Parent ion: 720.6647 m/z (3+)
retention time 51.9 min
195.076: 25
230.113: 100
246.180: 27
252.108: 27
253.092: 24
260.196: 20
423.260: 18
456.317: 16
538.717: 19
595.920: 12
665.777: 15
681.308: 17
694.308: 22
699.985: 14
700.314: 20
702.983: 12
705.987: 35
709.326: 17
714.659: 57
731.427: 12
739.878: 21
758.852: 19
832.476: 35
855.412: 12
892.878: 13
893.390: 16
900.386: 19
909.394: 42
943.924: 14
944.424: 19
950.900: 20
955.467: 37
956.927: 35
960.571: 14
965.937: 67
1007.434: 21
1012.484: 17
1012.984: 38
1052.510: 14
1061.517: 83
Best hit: TQLGEDHEKTKESSEYLK and a calcium ion in place of two protons (+37.947 Da), position not fixed by the fragments (confidence 40%) / none of these (confidence 60%)
Observed mass: 2158.972 Da
Fragment ions: 230.113 b2; 260.196 y2; 423.260 y3; 538.717 b9^2; 714.659 parent-H2O^3; 739.878 y12^2; 855.412 y7; 900.386 y15-H2O^2; 909.394 y15^2; 950.900 b16^2; 956.927 y16-H2O^2; 965.937 y16^2; 1007.434 b17^2

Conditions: Organisms in this study: Homo sapiens and Mus musculus. Proteolysis was carried out with trypsin. Data acquired on Q Exactive.